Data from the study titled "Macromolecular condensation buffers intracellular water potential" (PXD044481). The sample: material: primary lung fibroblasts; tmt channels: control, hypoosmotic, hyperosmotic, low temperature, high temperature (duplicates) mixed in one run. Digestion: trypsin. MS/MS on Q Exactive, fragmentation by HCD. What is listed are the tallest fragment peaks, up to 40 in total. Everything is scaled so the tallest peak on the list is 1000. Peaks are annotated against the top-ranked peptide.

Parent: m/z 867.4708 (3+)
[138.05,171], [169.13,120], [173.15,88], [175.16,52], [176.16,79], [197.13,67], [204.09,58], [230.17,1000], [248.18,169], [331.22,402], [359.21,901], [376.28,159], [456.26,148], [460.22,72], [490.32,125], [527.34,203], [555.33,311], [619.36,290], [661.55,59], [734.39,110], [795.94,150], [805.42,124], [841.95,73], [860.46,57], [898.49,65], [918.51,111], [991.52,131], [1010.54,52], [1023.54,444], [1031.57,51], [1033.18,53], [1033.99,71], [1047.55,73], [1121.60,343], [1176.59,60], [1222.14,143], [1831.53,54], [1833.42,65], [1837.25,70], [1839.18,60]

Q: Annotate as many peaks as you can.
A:
y1 +K(+229.16) 376.28
y2 +N 490.32
y3 +E 619.36
y4 +D 734.39
y5 +A 805.42
y6 +L 918.51
y7 +E 1047.55
y8 +E 1176.59
y10 2+ +GK(+229.16) 795.94
y11 2+ +E 860.46
y15 2+ 1023.54
y17 2+ +PV 1121.60
b1 +(+229.16)-E 359.21
b2 +P 456.26
b3 +V 555.33
b8 1010.54
b12 2+ 841.95
b13 2+ +L 898.49
b15 2+ +AD 991.52
a1 331.22
a3 527.34
internal PV-CO 169.13
internal PV 197.13
tag ion 230.17

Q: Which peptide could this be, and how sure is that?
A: {"(+229.16)-EPVPSAAEGK(+229.16)EELADENK(+229.16)": "99%"}